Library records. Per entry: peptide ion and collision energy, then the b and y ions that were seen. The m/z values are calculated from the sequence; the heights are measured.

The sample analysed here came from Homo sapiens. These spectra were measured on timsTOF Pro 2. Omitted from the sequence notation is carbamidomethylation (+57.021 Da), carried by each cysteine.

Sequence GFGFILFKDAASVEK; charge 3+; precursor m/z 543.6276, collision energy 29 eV
(375.224,426) "y3+";
(424.230,468) "y8++";
(462.256,149) "y4+";
(497.764,1000) "y9++";
(533.293,479) "y5+";
(554.306,500) "y10++";
(584.313,489) "b11++";
(604.330,426) "y6+";
(610.848,521) "y11++";
(712.893,542) "y13++";
(847.452,298) "y8+";
(994.520,255) "y9+";
(1107.604,670) "y10+";
(1220.688,223) "y11+"

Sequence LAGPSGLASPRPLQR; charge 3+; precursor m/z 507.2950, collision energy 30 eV
(185.128,583) "b2+";
(242.150,540) "b3+";
(339.203,74) "b4+";
(383.738,264) "y6++";
(426.235,362) "b5+";
(427.254,534) "y7++";
(462.772,331) "y8++";
(483.256,344) "b6+";
(513.314,344) "y4+";
(519.314,528) "y9++";
(547.825,221) "y10++";
(591.341,1000) "y11++";
(596.340,129) "b7+";
(639.867,153) "y12++";
(668.378,589) "y13++";
(703.897,319) "y14++";
(766.468,221) "y6+";
(853.500,129) "y7+";
(1007.563,68) "b11+"

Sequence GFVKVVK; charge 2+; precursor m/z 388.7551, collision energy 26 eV
(205.097,500) "b2+";
(246.181,319) "y2+";
(304.166,278) "b3+";
(345.250,403) "y3+";
(432.261,389) "b4+";
(473.345,694) "y4+";
(531.329,972) "b5+";
(572.413,1000) "y5+";
(630.397,181) "b6+"

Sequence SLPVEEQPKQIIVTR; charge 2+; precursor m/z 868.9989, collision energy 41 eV
(276.167,361) "y2+";
(298.176,763) "b3+";
(375.235,639) "y3+";
(397.245,340) "b4+";
(488.319,855) "y4+";
(526.287,464) "b5+";
(601.403,113) "y5+";
(655.330,227) "b6+";
(729.462,536) "y6+";
(783.388,526) "b7+";
(857.557,103) "y7+";
(954.609,1000) "y8+";
(1082.668,711) "y9+";
(1136.595,103) "b10+";
(1211.711,206) "y10+";
(1340.753,433) "y11+";
(1439.822,443) "y12+";
(1461.831,206) "b13+"

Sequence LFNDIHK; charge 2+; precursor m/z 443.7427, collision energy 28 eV
(284.172,653) "y2+";
(375.203,373) "b3+";
(397.256,1000) "y3+";
(490.230,693) "b4+";
(512.283,827) "y4+";
(626.326,947) "y5+";
(773.394,867) "y6+"